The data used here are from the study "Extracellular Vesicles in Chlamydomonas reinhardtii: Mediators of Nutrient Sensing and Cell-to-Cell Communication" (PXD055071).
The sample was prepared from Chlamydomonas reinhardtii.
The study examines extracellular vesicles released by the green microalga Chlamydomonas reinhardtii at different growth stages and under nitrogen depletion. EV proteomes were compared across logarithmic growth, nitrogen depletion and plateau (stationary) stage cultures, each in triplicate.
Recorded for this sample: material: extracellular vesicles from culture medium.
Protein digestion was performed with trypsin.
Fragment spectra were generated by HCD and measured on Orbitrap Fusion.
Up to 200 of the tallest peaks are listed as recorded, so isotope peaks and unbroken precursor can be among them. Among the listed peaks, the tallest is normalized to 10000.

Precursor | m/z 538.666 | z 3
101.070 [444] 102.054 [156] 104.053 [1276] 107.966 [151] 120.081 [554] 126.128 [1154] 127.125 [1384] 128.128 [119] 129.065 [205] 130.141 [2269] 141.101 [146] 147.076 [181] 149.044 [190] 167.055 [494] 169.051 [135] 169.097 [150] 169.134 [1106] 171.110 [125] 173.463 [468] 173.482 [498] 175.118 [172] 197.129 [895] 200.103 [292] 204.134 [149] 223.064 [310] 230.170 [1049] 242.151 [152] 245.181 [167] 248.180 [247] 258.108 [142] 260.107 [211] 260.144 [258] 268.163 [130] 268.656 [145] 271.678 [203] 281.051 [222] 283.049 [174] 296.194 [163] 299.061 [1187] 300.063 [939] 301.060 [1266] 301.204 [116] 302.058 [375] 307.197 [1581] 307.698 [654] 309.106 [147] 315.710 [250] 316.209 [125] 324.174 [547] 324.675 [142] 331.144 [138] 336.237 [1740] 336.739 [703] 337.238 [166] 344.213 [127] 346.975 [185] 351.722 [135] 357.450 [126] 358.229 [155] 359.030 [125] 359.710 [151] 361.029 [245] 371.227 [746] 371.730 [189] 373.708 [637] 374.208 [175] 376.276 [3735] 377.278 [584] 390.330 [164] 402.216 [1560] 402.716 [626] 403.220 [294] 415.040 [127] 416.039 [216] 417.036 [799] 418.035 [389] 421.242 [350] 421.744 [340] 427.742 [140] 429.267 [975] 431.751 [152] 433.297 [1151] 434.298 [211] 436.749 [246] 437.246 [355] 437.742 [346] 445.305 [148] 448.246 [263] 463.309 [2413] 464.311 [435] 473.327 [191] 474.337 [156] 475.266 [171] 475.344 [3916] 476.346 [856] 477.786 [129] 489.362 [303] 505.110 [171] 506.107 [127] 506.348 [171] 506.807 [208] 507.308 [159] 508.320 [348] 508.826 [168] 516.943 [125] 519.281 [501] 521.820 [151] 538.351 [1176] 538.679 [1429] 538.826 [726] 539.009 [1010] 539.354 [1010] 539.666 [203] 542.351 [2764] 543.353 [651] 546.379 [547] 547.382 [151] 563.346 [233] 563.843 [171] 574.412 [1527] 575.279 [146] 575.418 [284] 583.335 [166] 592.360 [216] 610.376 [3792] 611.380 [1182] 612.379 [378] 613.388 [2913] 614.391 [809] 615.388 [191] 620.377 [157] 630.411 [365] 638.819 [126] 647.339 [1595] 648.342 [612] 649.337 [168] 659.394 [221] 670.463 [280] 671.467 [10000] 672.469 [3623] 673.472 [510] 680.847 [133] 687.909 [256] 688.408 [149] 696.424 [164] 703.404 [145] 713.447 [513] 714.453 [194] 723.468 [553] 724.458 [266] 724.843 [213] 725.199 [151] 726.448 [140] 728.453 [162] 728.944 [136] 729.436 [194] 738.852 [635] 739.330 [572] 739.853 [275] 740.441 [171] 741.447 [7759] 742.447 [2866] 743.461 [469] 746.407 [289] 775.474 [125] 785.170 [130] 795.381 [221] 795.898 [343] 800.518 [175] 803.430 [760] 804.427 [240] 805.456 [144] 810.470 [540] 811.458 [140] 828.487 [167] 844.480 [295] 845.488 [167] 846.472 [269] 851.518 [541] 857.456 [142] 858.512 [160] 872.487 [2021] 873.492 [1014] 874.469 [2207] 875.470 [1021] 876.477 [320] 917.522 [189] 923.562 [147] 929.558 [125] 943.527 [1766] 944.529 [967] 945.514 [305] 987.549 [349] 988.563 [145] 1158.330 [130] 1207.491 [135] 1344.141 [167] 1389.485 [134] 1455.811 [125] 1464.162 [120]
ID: (tmt)-AQLAQMAPVVK(tmt) (confident)
Elemental formula: C67[13C]8H130N16[15N]2O18S | Monoisotopic mass: 1612.9740 Da | Residues whose order the peaks leave open: none
What each peak is:
376.276,y1
475.344,y2
574.412,y3
671.467,y4
336.237,y4^2
301.204,b1
429.267,b2
542.351,b3
613.388,b4
741.447,b5
872.487,b6
943.527,b7
713.447,a5
141.101,internal-AP-CO
169.097,internal-AP
169.134,internal-PV-CO
197.129,internal-PV
200.103,internal-AQ
242.151,internal-QL
260.107,internal-QM
331.144,internal-AQM
101.070,immonium Q
104.053,immonium M
230.170,whole tag
126.128,reporter ion
127.125,reporter ion
128.128,reporter ion
130.141,reporter ion
336.739,y4^2 isotope
337.238,y4^2 2nd isotope
377.278,y1 isotope
476.346,y2 isotope
543.353,b3 isotope
575.418,y3 isotope
614.391,b4 isotope
672.469,y4 isotope
673.472,y4 2nd isotope
714.453,a5 isotope
742.447,b5 isotope
873.492,b6 isotope
944.529,b7 isotope